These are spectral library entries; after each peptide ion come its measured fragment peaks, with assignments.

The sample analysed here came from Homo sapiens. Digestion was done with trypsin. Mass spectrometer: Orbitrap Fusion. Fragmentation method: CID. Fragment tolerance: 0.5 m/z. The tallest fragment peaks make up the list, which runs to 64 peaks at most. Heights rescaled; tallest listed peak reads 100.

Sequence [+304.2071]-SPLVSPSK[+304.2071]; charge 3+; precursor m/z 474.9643
<peaks>
(294.73,1.9)
(309.26,9.8)
(318.26,100.0) "y3(2+)"
(319.18,2.0)
(323.29,1.4)
(351.27,15.0) "b4(2+)"
(352.66,4.7)
(353.34,1.9)
(361.67,47.2) "y4(2+)"
(362.32,12.2)
(380.96,1.6)
(384.58,1.4)
(385.57,3.4)
(386.24,3.5)
(394.07,2.4)
(394.85,37.2) "b5(2+)"
(395.98,1.5)
(402.16,2.0)
(408.06,1.4)
(411.25,3.0) "y5(2+)"
(413.22,1.5)
(434.49,6.2)
(437.31,1.7)
(439.41,2.6)
(440.36,1.6)
(443.38,3.8) "b6(2+)"
(446.64,2.4)
(451.37,10.4) "y1"
(452.42,6.9)
(453.38,1.7)
(457.53,15.1)
(458.46,4.3)
(459.50,3.2)
(463.09,15.0)
(464.19,4.1)
(466.00,5.6)
(466.70,1.8)
(468.92,30.1) "parent-H2O(3+)"
(485.93,1.4)
(487.03,5.0)
(508.34,6.0)
(509.24,2.1)
(518.42,2.0)
(538.35,6.1) "y2"
(539.34,1.7) "y2 13C"
(548.28,2.6)
(554.98,1.4)
(575.14,1.5)
(588.39,1.5)
(602.35,8.6) "b3"
(603.41,3.3) "b3 13C"
(606.37,2.0)
(617.44,1.5)
(632.79,1.7)
(634.40,2.0)
(635.38,22.1) "y3"
(636.35,5.5) "y3 13C"
(700.50,1.4)
(701.45,20.5) "b4"
(702.41,7.5) "b4 13C"
(722.49,3.0) "y4"
(787.42,2.3)
(788.48,37.2) "b5"
(789.49,11.8) "b5 13C"
</peaks>
Assignment confidence: near certain

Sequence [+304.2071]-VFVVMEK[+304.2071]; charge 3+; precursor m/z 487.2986
<peaks>
(261.10,10.0)
(262.06,1.5)
(281.73,10.1)
(290.76,11.3) "y2(2+)"
(321.26,3.2)
(325.85,3.3)
(347.29,6.3)
(348.21,1.1)
(356.31,60.2) "y3(2+)"
(357.29,3.3)
(360.14,4.4)
(375.34,56.5) "b4(2+)"
(376.36,2.3)
(388.32,3.8)
(389.43,1.0)
(396.68,1.8)
(405.86,15.3) "y4(2+)"
(406.85,1.6)
(440.12,4.1)
(440.94,100.0) "b5(2+)"
(441.89,6.0)
(448.60,1.3)
(450.58,4.0)
(451.34,74.9) "y1"
(452.31,11.6) "y1 13C"
(453.38,1.9)
(461.11,1.1)
(475.25,1.2)
(478.63,5.8)
(481.38,4.7)
(505.41,65.9) "b6(2+)"
(506.34,8.7)
(551.38,1.8)
(562.35,4.3) "y2-H2O"
(579.46,3.0)
(580.35,61.2) "y2"
(581.36,12.5) "y2 13C"
(582.38,1.7)
(649.60,1.2)
(650.40,24.9) "b3"
(651.45,7.2) "b3 13C"
(652.41,1.4)
(653.35,1.6)
(693.44,1.4)
(711.34,16.8) "y3"
(712.32,5.5) "y3 13C"
(713.35,1.0)
(749.42,69.4) "b4"
(750.45,22.3) "b4 13C"
(751.45,4.7)
(880.53,6.6) "b5"
(881.49,2.7) "b5 13C"
</peaks>
Assignment confidence: near certain

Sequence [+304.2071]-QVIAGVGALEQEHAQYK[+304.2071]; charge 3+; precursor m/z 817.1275
<peaks>
(451.33,69.9) "y1"
(465.32,20.4)
(475.63,18.4)
(532.37,18.1) "b2"
(596.00,19.6)
(614.40,59.4) "y2"
(645.47,22.4) "b3"
(648.43,17.5)
(649.27,16.5)
(716.56,31.4) "b4"
(724.50,15.5) "y3-H2O"
(725.52,24.5) "y9(2+) or y3-NH3"
(738.55,16.7)
(742.55,54.5) "y3"
(747.49,28.4)
(748.45,26.0)
(765.33,24.7)
(773.26,39.1)
(775.68,38.3)
(787.61,16.2)
(789.69,15.7) "y11(2+)"
(794.35,15.2)
(795.14,21.4)
(795.98,57.3)
(796.85,18.7)
(799.46,19.3)
(800.31,21.7)
(800.95,18.0)
(801.97,24.2)
(805.14,29.0)
(808.15,56.5)
(808.90,16.5)
(854.64,72.4) "b14(2+)"
(863.25,15.5)
(867.72,17.7) "y13(2+)"
(872.66,27.8) "b6"
(885.49,22.1)
(886.59,22.7)
(895.46,18.9)
(902.86,15.1)
(903.60,16.9)
(918.71,80.2) "b15(2+)"
(950.62,28.8) "y5"
(951.65,18.6) "y5 13C"
(959.41,25.8)
(985.78,21.0)
(999.98,45.7) "b16(2+)"
(1000.64,34.8) "b8"
(1001.48,20.6) "b8 13C"
(1009.33,24.0) "y16(2+)"
(1020.15,14.8)
(1109.92,16.2)
(1110.66,16.3)
(1113.80,23.7) "b9"
(1138.38,25.7)
(1139.38,23.9)
(1145.55,38.2)
(1146.40,75.9)
(1147.40,100.0)
(1148.33,84.8)
(1242.79,18.4) "b10"
(1476.92,24.2)
(1477.96,24.9)
(1500.00,20.4) "b12"
</peaks>
Assignment confidence: near certain

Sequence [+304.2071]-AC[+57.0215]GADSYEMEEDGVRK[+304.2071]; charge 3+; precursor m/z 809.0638
<peaks>
(376.26,6.0) "b1"
(382.35,39.6) "y4(2+)"
(451.35,5.4) "y1"
(504.38,5.7) "y6(2+)"
(536.19,3.4) "b2"
(579.45,5.4)
(580.29,3.3)
(607.57,6.9) "y2"
(609.35,5.3)
(634.45,6.6) "y8(2+)"
(732.84,16.6)
(733.49,16.5)
(756.76,5.2)
(763.53,7.9) "y4"
(764.40,5.4)
(777.29,8.1)
(778.16,4.6)
(779.37,21.2) "b5"
(780.43,7.7)
(781.43,3.8)
(783.54,4.5)
(785.18,9.1)
(786.98,7.2)
(791.30,6.7)
(792.26,3.8)
(797.39,7.0)
(800.36,13.7)
(824.10,26.0) "y11(2+)"
(824.91,6.3)
(852.65,5.5)
(857.91,3.6)
(866.49,4.0) "b6"
(878.68,3.6) "y5"
(881.76,3.8) "y12(2+)"
(885.83,7.4)
(904.68,7.2)
(933.43,3.7)
(945.67,6.9) "y14(2+)"
(987.88,3.4) "b15(2+)"
(988.64,3.9)
(996.72,4.1)
(997.54,5.8)
(1017.14,4.9)
(1025.61,12.2) "y15(2+)"
(1083.23,6.3)
(1084.37,3.5)
(1097.71,4.4)
(1098.72,15.0)
(1099.71,7.7)
(1124.88,7.8)
(1125.91,6.1)
(1126.75,9.8)
(1127.71,10.8)
(1133.77,54.3)
(1134.83,69.3)
(1135.82,100.0)
(1136.69,70.8)
(1148.18,3.7)
(1149.16,3.4)
(1151.18,3.2)
(1158.57,6.3) "b8"
(1547.66,3.3) "b11"
(1662.65,14.6) "b12"
(1663.72,9.7) "b12 13C"
</peaks>
Assignment confidence: near certain